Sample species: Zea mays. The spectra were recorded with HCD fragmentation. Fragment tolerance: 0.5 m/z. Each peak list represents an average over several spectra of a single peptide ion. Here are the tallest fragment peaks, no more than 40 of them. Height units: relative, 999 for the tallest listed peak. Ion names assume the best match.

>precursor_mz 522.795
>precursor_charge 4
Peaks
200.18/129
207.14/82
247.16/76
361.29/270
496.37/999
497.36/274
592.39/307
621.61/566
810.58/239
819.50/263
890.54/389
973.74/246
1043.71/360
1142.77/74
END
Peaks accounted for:
y4: 496.37
y9: 1043.71
y10: 1142.77
y16^3: 621.61
y4 isotope: 497.36
Leading candidate: ILPEDHLQVAYTLVHLAR
Certainty: about even, 60%
Other possibilities: none close